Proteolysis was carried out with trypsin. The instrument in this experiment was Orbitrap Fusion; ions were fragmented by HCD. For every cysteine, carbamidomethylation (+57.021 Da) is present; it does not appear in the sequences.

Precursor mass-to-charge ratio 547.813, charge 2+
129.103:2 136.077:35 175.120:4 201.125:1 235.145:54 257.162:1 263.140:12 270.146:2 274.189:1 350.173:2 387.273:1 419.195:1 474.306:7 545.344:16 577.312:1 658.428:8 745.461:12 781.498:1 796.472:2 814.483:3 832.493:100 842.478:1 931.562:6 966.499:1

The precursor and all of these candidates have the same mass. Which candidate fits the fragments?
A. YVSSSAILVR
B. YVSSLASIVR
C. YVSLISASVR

B; YVSSLASIVR. A count of matched b and y ions gives 9 for A, 11 for B and 7 for C.

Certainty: secure
Annotation: 175.120 (y1), 274.189 (y2), 387.273 (y3), 474.306 (y4), 545.344 (y5), 658.428 (y6), 745.461 (y7), 832.493 (y8), 931.562 (y9), 263.140 (b2), 350.173 (b3), 257.162 (y2-NH3), 814.483 (y8-H2O), 419.195 (b4-H2O), 235.145 (a2), 201.125 (int SL), 136.077 (immonium Y)